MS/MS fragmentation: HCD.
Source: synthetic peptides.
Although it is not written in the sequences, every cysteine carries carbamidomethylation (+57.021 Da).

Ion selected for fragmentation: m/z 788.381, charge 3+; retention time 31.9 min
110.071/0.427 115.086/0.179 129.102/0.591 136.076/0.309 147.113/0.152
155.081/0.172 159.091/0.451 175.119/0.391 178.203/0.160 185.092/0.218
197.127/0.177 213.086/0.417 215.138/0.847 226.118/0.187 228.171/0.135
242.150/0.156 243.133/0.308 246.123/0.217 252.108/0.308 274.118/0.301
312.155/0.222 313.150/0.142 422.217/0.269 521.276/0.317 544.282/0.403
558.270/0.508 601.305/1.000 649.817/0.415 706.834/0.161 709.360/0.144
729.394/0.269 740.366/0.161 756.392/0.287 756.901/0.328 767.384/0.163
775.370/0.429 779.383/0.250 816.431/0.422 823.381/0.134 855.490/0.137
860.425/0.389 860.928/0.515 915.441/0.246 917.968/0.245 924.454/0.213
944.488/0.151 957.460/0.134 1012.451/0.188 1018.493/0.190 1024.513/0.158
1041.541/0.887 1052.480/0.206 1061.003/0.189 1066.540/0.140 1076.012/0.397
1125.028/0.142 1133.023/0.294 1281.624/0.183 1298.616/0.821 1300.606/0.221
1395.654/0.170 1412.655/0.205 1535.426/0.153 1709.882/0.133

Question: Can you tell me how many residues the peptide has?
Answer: 21 amino acid residues.

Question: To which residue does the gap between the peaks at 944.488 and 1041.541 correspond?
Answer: Gap 97.053: proline (P), residue mass 97.053.

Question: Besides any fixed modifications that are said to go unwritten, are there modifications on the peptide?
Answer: Modifications to report: none.

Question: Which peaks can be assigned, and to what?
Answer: 175.12 y1 +R, 544.28 y5, 601.31 y6 +G, 729.39 y7 +K, 816.43 y8 +S, 944.49 y9 +Q, 1041.54 y10 +P, 521.28 y10++, 1298.62 y12 +PC, 649.82 y12++, 1412.66 y13 +N, 706.83 y13++, 775.37 y14++ +H, 860.43 y16++ +GL, 924.45 y17++ +Q, 1061.00 y19++ +SW, 243.13 b2 +EL, 1024.51 y10-NH3, 1395.65 y13-NH3, 915.44 y17-H2O++, 1052.48 y19-NH3++, 312.16 b3-H2O, 215.14 a2, 155.08 int. GP, 226.12 int. PQ, 246.12 int. SW-CO, 252.11 int. HN, 274.12 int. SW, 313.15 int. PQS, 422.22 int. GLHN, 110.07 H immonium, 159.09 W immonium, 860.93 y16++ M+1

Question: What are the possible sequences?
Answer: ELSWQGLHNPCPQSKGPGSQR (prob. 99%)

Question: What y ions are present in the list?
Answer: y1, y5, y6, y7, y8, y9, y10, y12, y13, y14, y16, y17 and y19.

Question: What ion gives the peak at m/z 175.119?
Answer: For m/z 175.119, the assignment is y1: the last residue (R), charge 1+.